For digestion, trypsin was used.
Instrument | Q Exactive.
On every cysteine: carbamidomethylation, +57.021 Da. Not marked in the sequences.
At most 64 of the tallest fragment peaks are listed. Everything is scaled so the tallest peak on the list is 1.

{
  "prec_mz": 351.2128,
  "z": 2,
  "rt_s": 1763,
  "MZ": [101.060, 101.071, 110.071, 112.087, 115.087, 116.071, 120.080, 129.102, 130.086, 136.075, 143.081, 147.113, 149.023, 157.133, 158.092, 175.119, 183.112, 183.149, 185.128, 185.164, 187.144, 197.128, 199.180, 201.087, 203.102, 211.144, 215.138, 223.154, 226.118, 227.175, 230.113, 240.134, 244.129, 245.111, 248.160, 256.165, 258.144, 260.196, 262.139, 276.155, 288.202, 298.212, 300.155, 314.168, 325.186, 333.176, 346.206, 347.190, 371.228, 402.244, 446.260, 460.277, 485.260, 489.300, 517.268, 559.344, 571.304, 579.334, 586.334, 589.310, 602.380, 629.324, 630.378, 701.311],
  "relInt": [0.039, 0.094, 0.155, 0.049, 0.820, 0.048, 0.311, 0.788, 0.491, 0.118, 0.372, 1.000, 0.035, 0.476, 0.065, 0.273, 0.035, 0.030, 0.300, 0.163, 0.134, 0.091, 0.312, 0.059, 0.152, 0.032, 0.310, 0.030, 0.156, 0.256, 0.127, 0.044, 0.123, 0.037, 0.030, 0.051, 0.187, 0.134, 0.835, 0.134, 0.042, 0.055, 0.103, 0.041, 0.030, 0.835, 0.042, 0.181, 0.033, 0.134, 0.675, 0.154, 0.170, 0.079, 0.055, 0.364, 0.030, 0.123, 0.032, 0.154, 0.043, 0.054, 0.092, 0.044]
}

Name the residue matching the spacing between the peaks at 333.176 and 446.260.
Gap 113.084: leucine or isoleucine (L/I), residue mass 113.084.

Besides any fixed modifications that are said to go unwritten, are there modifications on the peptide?
No.

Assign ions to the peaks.
y1	147.113
y2	262.139
y3	333.176
y4	446.260
y5	559.344
y6	630.378
b2	143.081
b3	256.165
y1-18	129.102
y1-17	130.086
y2-18	244.129
y2-17	245.111
a2	115.087
internal-AL-28	157.133
internal-AL	185.128
internal-LL-28	199.180
internal-LL	227.175
internal-ALL	298.212
internal-LAD	300.155

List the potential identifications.
AALLADK
Assignment confidence: 99%

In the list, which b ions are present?
b2 and b3.

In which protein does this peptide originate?
Pyruvate, phosphate dikinase (HMPREF9195_01459, A0AA87NQM2, Treponema medium), residues 765 to 771 (not unique: other genes encoding it, 1).